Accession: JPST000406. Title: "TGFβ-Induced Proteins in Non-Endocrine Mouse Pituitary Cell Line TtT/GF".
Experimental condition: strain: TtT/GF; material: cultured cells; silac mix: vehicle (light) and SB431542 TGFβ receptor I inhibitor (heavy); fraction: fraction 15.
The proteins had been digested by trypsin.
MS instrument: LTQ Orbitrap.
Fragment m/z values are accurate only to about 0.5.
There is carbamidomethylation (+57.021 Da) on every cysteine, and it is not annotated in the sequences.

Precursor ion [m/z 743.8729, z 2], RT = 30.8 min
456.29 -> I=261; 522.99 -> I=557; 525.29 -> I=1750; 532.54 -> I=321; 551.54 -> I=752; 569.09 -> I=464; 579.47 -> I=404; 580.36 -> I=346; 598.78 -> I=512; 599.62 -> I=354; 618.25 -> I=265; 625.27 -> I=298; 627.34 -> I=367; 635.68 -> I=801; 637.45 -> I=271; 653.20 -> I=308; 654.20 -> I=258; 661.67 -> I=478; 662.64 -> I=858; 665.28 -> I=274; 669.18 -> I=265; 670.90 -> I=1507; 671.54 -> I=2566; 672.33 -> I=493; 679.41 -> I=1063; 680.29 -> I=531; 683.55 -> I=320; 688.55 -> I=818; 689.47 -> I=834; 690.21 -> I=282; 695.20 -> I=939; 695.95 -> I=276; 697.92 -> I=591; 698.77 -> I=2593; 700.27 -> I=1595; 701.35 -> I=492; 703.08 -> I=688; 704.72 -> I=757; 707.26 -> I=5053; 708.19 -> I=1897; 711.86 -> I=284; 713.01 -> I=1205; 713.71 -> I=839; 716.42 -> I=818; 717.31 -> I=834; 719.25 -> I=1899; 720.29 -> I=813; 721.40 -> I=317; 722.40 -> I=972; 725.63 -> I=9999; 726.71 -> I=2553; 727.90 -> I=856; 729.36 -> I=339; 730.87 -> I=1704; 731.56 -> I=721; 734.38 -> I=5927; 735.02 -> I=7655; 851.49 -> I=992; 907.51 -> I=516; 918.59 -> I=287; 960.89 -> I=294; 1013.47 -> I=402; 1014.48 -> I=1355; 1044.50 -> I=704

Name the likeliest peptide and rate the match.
{"ESQQYYHSLAVR(+6)": "99%"}

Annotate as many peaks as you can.
735.02 precursor-H2O²⁺
1014.48 y8
679.41 y11²⁺
851.49 y7
688.55 y6
551.54 y5
618.25 b5-H2O
456.29 b4-NH3